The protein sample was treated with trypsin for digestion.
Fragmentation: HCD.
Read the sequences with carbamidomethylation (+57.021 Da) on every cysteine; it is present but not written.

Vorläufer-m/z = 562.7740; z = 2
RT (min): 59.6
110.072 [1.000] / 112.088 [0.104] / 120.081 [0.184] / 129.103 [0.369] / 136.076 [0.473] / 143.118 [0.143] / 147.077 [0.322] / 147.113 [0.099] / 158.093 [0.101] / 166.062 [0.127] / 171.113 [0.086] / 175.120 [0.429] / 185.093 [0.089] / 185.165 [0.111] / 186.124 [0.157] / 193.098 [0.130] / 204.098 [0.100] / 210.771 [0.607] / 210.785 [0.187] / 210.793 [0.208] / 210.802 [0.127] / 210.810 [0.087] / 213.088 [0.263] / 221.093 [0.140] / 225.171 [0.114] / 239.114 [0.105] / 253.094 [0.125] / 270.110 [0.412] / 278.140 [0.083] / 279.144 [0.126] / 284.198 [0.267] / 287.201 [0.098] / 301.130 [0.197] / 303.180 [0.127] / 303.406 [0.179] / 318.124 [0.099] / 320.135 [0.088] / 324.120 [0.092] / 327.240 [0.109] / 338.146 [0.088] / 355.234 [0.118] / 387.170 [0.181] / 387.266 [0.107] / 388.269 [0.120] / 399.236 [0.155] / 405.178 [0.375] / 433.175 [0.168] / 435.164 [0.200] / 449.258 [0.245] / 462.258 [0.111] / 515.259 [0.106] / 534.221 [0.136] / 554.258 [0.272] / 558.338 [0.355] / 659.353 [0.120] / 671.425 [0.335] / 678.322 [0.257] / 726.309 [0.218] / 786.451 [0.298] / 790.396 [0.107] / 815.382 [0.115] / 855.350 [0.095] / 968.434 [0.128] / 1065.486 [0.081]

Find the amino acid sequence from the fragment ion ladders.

The precursor at m/z 562.7740, charge 2+, has a neutral mass of 1123.533 Da.

Here is the y series, read from the C-terminus and starting from water plus a proton (19.018):
y1 175.120: +156.102 = R
y? 726.309: +551.189 = residues left unassigned
y? 855.350: +129.041 = E
y? 968.434: +113.084 = L/I
Gap from the last y ion to MH+: 156.11 = R

We read the b series from the N-terminus, starting from a proton (1.007):
b? 399.236: +398.229 = residues left unassigned
b? 659.353: +260.117 = possibly L/I + M(+15.99), or P + Y
b? 790.396: +131.043 = M
Whole peptide (MH+, less water) minus the last b ion: 316.13 = possibly C(+57.02) + R

Given the precursor mass, the b ion at 790.396 and the y ion at 175.120 break bonds that are 160.03 apart: C(+57.02)

That gives RLE{260.117}MCR; these steps do not settle the rest. L stands for leucine or isoleucine, which have the same mass.

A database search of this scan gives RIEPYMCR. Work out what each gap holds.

Gap 260.117 -> PY (260.116)
Its calculated mass is 1123.527 Da, and the precursor gives 1123.533.

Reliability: almost certain, 99%
Marked peaks: y1 +R (175.120), y5 (726.309), y6 +E (855.350), y7 +I (968.434), b3 +RIE (399.236), b5 +PY (659.353), b6 +M (790.396), y1-NH3 (158.093), y2-NH3 (318.124), p-NH3^2 (554.258), immonium R-NH3 (112.088), immonium Y (136.076)